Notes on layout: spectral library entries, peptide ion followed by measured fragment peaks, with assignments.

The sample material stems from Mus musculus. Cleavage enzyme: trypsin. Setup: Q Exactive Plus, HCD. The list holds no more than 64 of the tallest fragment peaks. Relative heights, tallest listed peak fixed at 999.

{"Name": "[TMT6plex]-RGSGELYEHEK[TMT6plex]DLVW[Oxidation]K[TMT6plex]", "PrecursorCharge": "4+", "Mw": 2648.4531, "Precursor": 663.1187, "ms2": [[110.071, 511, "immonium H"], [120.081, 106], [136.075, 736, "immonium Y"], [159.091, 289, "immonium W"], [175.118, 258], [176.159, 118], [188.159, 86], [230.169, 999, "whole tag"], [246.155, 139], [248.180, 112], [267.108, 87, "internal EH"], [280.672, 306], [344.699, 137], [358.697, 434, "b5++"], [370.199, 115], [376.274, 562, "y1"], [401.241, 95], [415.238, 134, "b6++"], [447.311, 151], [496.770, 177, "b7++"], [508.318, 97], [510.300, 86, "y8+++"], [518.349, 102], [544.291, 179], [547.294, 148], [560.274, 385], [560.334, 406, "y2-H2O"], [561.286, 323, "b8++"], [572.841, 111], [578.349, 426, "y2"], [589.385, 129], [602.333, 113, "internal EK[TMT6plex]D"], [614.988, 118], [620.658, 647, "b12+++"], [629.820, 120, "b9++"], [630.390, 176], [630.893, 282], [631.395, 442], [631.846, 107], [636.868, 109], [649.357, 117], [658.058, 108], [658.341, 120], [658.611, 131, "p-H2O++++"], [658.682, 171], [658.865, 119, "p-NH3++++"], [659.113, 171, "p-NH3++++ 13C"], [659.346, 256], [677.417, 182, "y3"], [691.370, 98, "b14+++"], [691.710, 161, "b14+++ 13C"], [696.416, 181, "y7++"], [699.360, 139, "b5-NH3"], [700.897, 147], [716.384, 207, "b5"], [764.946, 173, "y8++"], [783.357, 224], [790.498, 153, "y4"], [822.406, 87], [829.469, 169, "b6"], [831.446, 183], [930.480, 119, "b12++"], [1093.578, 90, "a8"], [1121.574, 165, "b8"]]}
Confidence: 0.90